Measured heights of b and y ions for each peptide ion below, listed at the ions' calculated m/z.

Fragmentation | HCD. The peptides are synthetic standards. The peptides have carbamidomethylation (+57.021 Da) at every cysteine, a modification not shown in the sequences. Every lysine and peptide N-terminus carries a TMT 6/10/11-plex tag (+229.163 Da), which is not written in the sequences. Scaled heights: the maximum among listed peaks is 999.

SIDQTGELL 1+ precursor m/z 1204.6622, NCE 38
245.186 10 y2+
317.202 430 b1+
430.286 180 b2+
545.313 999 b3+
673.372 270 b4+
774.419 100 b5+
831.441 140 b6+
960.484 260 b7+
1073.568 40 b8+

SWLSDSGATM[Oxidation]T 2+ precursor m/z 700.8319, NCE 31
120.066 245 y1+
267.101 764 y2+
368.149 347 y3+
616.366 652 b3+
703.398 275 b4+
818.425 571 b5+
905.457 357 b6+
962.478 775 b7+
1033.515 999 b8+
1134.563 520 b9+

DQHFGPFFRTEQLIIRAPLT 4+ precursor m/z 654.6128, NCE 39
120.066 50 y1+
233.150 20 y2+
305.661 420 b3++
330.202 60 y3+
345.197 569 b1+
379.195 70 b4++
401.239 20 y4+
407.706 130 b5++
456.232 10 b6++
473.256 999 b2+
529.766 20 b7++
531.267 20 b11+++
557.341 60 y5+
573.953 20 b12+++
610.315 480 b3+
670.425 120 y6+
705.925 20 y12++
739.071 40 b16+++
757.383 30 b4+
779.459 40 y13++
783.509 100 y7+
796.396 40 b11++
814.405 30 b5+
852.993 50 y14++
860.426 70 b12++
896.593 50 y8+
901.520 200 y15++
916.968 40 b13++
930.031 390 y16++
1003.565 110 y17++
1024.651 40 y9+
1153.694 30 y10+
1254.742 40 y11+

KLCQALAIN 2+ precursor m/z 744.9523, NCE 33
133.061 50 y1+
246.145 50 y2+
494.804 140 b4++
530.323 529 b5++
586.865 729 b6++
622.383 999 b7++
678.926 150 b8++
988.601 20 b4+
1059.639 30 b5+
1172.723 30 b6+
1243.760 30 b7+